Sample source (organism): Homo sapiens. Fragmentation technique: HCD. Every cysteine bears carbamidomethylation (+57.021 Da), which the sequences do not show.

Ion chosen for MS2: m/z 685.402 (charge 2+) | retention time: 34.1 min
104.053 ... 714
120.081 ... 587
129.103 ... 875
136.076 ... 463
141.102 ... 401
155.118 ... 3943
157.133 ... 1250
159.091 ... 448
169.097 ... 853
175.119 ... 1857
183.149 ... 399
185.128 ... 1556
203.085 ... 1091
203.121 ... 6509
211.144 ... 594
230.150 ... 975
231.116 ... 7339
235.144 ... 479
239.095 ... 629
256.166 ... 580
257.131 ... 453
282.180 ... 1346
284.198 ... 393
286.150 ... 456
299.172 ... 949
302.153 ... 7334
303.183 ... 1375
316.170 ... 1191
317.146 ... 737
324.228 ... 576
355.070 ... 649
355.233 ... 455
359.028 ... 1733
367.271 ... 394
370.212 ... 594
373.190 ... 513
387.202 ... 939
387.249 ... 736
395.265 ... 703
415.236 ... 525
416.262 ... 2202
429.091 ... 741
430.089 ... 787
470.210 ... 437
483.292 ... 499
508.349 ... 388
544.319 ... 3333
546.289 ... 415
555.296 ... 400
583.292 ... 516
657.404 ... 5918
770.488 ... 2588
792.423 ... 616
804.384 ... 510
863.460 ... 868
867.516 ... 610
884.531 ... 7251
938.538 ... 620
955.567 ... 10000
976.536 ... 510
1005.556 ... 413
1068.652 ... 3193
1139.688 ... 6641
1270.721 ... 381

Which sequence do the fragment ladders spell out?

For precursor m/z 685.402 and charge 2+: neutral mass 1368.789 Da.

Series: y; read from: C-terminus; start: water plus a proton (19.018):
y1 175.119: +156.101 = R
y3 416.262: +241.143 = possibly L/I + Q (order not shown)
y4 544.319: +128.057 = Q
y5 657.404: +113.085 = L/I
y6 770.488: +113.084 = L/I
y7 884.531: +114.043 = N
y8 955.567: +71.036 = A
y9 1068.652: +113.085 = L/I
y10 1139.688: +71.036 = A
y11 1270.721: +131.033 = M
From the final y ion to the full peptide (MH+): 99.08 = V

The b series goes from the N-terminus, and its starting value is a proton (1.007):
b2 231.116: +230.109 = possibly E + T, or M + V (order not shown)
b3 302.153: +71.037 = A
b4 415.236: +113.083 = L/I

Result: VMALANLLQ[241.143]R, incomplete where a mass is shown. L = Leu or Ile.

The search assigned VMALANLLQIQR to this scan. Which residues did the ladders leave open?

IQ weighs 241.143, for the gap of 241.143.
The peptide's calculated mass is 1368.791 Da.

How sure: 99%
Ions assigned:
- y1, 175.119
- y3, 416.262
- y4, 544.319
- y5, 657.404
- y6, 770.488
- y7, 884.531
- y8, 955.567
- y9, 1068.652
- y10, 1139.688
- y11, 1270.721
- b2, 231.116
- b3, 302.153
- b4, 415.236
- y2-NH3, 286.150
- y8-NH3, 938.538
- b6-NH3, 583.292
- a2, 203.121
- AL-CO internal, 157.133
- AL internal, 185.128
- MA internal, 203.085
- ALA internal, 256.166
- LAN internal, 299.172
- MAL internal, 316.170
- LLQ internal, 355.233
- LQIQ internal, 483.292
- M immonium, 104.053